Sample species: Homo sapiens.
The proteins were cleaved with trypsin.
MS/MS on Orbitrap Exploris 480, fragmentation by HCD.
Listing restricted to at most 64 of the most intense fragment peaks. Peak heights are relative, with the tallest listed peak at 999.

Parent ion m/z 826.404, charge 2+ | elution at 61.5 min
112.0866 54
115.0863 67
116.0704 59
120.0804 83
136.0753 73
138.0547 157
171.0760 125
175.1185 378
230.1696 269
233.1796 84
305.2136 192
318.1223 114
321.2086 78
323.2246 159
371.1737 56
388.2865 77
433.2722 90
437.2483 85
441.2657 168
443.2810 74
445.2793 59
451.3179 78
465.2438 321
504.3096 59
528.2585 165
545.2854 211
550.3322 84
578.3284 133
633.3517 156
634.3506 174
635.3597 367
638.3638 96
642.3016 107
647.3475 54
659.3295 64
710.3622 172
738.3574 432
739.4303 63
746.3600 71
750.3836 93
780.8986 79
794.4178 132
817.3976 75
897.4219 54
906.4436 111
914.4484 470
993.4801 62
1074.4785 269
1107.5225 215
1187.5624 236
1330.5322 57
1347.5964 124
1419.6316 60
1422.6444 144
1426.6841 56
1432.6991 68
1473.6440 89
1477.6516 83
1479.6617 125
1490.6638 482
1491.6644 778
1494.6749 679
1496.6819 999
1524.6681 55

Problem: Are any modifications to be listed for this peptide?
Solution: Yes: a TMTpro tag on the N-terminus, carbamidomethylation on C1, carbamidomethylation on C3 and carbamidomethylation on C10.

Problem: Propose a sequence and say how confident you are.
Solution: [TMTpro]-C[Carbamidomethyl]LC[Carbamidomethyl]PASNPLC[Carbamidomethyl]R
P(correct): 99%

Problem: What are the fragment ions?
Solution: 914.4484: y(8)+, 738.3574: b(3)+, 175.1185: y(1)+, 465.2438: b(1)+, 1074.4785: y(9)+, 1187.5624: y(10)+, 1107.5225: b(7)+, 545.2854: y(4)+, 305.2136: tag ion, 710.3622: a(3)+, 528.2585: y(4)-NH3+, 578.3284: b(2)+, 318.1223: y(2)-NH3+, 906.4436: b(5)+, 642.3016: y(5)-NH3+, 437.2483: a(1)+, 550.3322: a(2)+, 817.3976: y(7)+, 746.3600: y(6)+, 659.3295: y(5)+, 993.4801: b(6)+, 371.1737: int(LC[Carbamidomethyl]P), 897.4219: y(8)-NH3+, 112.0866: imm(R-NH3)

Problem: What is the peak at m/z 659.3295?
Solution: The ion y(5)+ gives the peak at m/z 659.3295; it corresponds to the last 5 residues (NPLCR), charge 1+.